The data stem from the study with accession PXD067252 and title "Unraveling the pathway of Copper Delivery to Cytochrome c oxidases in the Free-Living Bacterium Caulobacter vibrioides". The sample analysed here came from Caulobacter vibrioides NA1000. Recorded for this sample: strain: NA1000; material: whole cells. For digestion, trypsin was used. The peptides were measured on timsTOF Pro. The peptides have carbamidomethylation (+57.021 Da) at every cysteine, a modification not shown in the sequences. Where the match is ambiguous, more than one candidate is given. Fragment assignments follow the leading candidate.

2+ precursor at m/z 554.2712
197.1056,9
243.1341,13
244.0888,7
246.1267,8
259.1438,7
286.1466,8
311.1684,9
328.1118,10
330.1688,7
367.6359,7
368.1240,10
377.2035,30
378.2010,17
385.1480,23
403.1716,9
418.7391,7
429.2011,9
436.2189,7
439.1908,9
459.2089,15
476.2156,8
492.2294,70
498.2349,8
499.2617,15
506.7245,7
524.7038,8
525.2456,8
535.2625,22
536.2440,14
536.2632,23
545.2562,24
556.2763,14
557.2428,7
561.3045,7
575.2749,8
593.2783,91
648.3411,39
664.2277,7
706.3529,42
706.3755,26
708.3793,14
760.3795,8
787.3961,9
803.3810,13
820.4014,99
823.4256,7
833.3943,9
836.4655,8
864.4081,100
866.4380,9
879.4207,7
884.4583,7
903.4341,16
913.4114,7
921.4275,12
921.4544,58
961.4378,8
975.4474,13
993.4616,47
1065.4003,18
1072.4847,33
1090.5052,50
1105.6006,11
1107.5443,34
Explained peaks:
377.2035 → y3 +TEK
492.2294 → y4 +N[Deamidated]
593.2783 → y5 +T
706.3529 → y6 +L
820.4014 → y7 +N
921.4544 → y8 +T
961.4378 → b8
575.2749 → y5-H2O
803.3810 → y7-NH3
903.4341 → y8-H2O
385.1480 → b3-NH3
498.2349 → b4-NH3
545.2562 → prec-H2O^2
330.1688 → internal LTN[Deamidated]
Candidate: WTNLTN[Deamidated]TEK, probability 99%
Monoisotopic mass: 1106.5244 Da | Error: +3.1 ppm | Explained intensity: 39% | Bonds covered: 7 of 8 | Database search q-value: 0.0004 | Neutral mass: 1106.528 Da | Order taken from the database: T7-E8